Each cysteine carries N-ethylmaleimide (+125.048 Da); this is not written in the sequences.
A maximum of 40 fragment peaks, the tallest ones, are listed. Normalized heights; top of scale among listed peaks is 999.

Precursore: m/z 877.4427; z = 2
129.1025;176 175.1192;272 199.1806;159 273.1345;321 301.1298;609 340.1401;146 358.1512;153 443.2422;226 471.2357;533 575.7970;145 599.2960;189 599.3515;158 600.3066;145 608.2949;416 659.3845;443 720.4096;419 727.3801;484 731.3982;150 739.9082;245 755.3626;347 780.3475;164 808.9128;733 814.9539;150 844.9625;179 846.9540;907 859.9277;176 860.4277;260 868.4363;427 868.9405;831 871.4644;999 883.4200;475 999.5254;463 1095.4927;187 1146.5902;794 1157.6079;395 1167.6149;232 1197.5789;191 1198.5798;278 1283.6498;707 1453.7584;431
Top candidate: HYGLHFQPDNSVIAR - confident, 99%
PTMs: none; Elemental formula: C79H116N24O22; Error: +0.7 ppm; Intensity explained: 68%; Neutral mass: 1752.871 Da; Residues whose order the peaks leave open: P8-D9, N10-A14
Assigned peaks:
- 175.1192: y1
- 659.3845: y6
- 871.4644: y8
- 999.5254: y9
- 1146.5902: y10
- 1283.6498: y11
- 1453.7584: y13
- 727.3801: y13++
- 808.9128: y14++
- 301.1298: b2
- 358.1512: b3
- 471.2357: b4
- 608.2949: b5
- 755.3626: b6
- 883.4200: b7
- 1095.4927: b9
- 340.1401: b3-H2O
- 273.1345: a2
- 443.2422: a4
- 868.4363: prec-H2O++
- 868.9405: prec-H2O++ iso1

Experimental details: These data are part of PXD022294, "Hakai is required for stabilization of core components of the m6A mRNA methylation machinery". Origin (species): Drosophila melanogaster. Sample conditions: strain: S2R+; material: cells; silac mix: Hakai knockdown (heavy) vs lacZ control knockdown (light), forward. The enzyme used for digestion was trypsin. MS instrument: Q Exactive Plus | fragmentation: HCD.